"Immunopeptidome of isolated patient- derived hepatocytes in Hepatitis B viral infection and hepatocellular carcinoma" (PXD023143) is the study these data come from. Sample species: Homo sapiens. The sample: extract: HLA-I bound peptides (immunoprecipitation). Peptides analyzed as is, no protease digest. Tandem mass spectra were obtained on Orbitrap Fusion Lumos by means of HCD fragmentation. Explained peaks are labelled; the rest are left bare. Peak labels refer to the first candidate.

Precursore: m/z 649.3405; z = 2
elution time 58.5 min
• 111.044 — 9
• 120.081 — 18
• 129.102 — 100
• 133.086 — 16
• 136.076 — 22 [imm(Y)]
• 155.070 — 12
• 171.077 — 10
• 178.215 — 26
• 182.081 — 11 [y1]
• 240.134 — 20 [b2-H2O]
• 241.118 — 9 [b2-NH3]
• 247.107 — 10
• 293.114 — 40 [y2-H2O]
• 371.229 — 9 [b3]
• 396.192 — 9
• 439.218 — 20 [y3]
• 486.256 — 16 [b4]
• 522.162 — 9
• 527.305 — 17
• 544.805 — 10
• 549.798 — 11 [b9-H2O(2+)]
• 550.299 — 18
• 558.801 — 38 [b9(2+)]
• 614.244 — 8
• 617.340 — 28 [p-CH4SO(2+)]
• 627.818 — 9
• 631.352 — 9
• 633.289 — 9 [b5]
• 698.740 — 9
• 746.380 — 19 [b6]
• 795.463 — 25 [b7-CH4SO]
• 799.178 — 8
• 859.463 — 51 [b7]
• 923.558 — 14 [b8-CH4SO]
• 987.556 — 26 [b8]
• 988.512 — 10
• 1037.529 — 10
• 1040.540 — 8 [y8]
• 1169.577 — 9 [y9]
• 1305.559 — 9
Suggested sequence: KEIDM[Oxidation]LLKEY
Conf.: 0.99
Molecular formula: C58H96N12O19S
Theoretical neutral mass: 1296.6635 Da
Explained intensity: 53%
Backbone bonds with an ion: 9 of 9
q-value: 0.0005
Residues whose order the peaks leave open: none